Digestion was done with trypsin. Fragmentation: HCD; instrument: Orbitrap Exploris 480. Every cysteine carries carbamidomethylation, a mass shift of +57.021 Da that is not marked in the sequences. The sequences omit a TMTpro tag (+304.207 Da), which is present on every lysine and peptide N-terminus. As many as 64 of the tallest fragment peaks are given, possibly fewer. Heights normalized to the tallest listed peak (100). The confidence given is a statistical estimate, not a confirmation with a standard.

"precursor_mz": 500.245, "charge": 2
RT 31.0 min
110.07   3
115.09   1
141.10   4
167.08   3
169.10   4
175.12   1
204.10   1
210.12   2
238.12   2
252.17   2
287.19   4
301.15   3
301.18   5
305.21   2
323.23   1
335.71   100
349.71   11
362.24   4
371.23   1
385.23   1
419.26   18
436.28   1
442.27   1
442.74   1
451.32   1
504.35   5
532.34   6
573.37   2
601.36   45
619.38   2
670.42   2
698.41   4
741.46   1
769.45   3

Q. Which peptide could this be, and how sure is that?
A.
1. GGLS[Phospho]PAN, 99%

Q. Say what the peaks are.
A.
ion	m/z
y2	204.10
y3	301.15
intact tag	305.21
b1	362.24
b2	419.26
a3	504.35
b3	532.34
b4-H3PO4	601.36
b5-H3PO4	698.41
b6-H3PO4	769.45

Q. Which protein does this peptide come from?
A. Glycylpeptide N-tetradecanoyltransferase 1 (NMT1, P30419), residues 44 to 50.

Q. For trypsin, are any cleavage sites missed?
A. None were missed.

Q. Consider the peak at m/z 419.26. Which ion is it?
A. The peak at m/z 419.26 is assigned to b2, which represents the first 2 residues (GG), charge 1+.

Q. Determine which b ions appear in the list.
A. b1, b2 and b3.